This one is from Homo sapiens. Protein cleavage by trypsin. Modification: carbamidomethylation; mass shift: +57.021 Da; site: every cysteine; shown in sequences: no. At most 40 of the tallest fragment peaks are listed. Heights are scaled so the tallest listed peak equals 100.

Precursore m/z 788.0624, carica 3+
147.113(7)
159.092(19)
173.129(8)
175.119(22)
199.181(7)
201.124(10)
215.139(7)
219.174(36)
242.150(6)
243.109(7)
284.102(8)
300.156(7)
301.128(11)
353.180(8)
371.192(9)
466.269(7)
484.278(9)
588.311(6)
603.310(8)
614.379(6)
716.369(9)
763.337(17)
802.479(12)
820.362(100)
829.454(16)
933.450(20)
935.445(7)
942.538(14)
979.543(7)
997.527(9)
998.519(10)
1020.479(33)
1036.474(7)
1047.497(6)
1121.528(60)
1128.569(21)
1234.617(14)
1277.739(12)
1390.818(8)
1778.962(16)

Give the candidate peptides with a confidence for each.
- EGLALINGTQMITSLGCEAVER	near certain, 99%

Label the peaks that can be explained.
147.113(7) ?
159.092(19) ?
173.129(8) int. SL-CO
175.119(22) y1
199.181(7) ?
201.124(10) int. SL
215.139(7) int. IT
219.174(36) ?
242.150(6) int. GLA
243.109(7) ?
284.102(8) ?
300.156(7) b3
301.128(11) ?
353.180(8) b4-H2O
371.192(9) b4
466.269(7) b5-H2O
484.278(9) b5
588.311(6) ?
603.310(8) y5
614.379(6) ?
716.369(9) ?
763.337(17) y6
802.479(12) ?
820.362(100) y7
829.454(16) ?
933.450(20) y8
935.445(7) ?
942.538(14) ?
979.543(7) ?
997.527(9) b10
998.519(10) ?
1020.479(33) y9
1036.474(7) ?
1047.497(6) ?
1121.528(60) y10
1128.569(21) b11
1234.617(14) y11
1277.739(12) ?
1390.818(8) ?
1778.962(16) ?

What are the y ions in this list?
y1, y5, y6, y7, y8, y9, y10 and y11.

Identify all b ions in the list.
b3, b4, b5, b10 and b11.

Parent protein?
Histidine ammonia-lyase (HAL, P42357), residues 301 to 322.